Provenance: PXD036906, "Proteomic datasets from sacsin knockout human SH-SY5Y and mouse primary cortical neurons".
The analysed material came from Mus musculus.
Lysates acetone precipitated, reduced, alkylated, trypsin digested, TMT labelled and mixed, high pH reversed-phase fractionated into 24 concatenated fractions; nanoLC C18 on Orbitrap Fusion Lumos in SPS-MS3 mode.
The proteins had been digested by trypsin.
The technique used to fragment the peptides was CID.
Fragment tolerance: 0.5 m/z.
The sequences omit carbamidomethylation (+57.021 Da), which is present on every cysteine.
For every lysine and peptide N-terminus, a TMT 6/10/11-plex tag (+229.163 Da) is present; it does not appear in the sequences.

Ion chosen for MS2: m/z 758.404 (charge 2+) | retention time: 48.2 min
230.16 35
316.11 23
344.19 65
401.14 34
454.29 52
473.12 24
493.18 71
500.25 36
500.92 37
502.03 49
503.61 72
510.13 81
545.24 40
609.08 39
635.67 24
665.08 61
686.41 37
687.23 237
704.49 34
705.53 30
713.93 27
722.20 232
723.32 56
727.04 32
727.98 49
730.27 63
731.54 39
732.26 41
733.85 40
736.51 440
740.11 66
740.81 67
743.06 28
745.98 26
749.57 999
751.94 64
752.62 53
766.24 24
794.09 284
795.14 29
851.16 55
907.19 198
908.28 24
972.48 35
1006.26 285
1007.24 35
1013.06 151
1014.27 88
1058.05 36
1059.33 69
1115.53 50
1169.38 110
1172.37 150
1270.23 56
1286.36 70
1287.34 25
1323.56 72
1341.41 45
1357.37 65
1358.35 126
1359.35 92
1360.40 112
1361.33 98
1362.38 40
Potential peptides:
#1 NGTYELVYTAR [secure]
Intensity explained: 53%; Bond coverage: 9 of 10; Protein's organism: Mus musculus; Neutral mass: 1514.793 Da; Order taken from the database: T9-A10
Explained peaks: y4 = 510.13, y5 = 609.08, y6 = 722.20, y7 = 851.16, y9 = 1115.53, y10 = 1172.37, b1 = 344.19, b2 = 401.14, b3 = 502.03, b4 = 665.08, b5 = 794.09, b6 = 907.19, b7 = 1006.26, b8 = 1169.38, b10 = 1341.41, y4-NH3 = 493.18, b10-H2O = 1323.56, a1 = 316.11, a5 = 766.24, parent-H2O²⁺ = 749.57, y6 M+1 = 723.32, b5 M+1 = 795.14, b6 M+1 = 908.28, b7 M+1 = 1007.24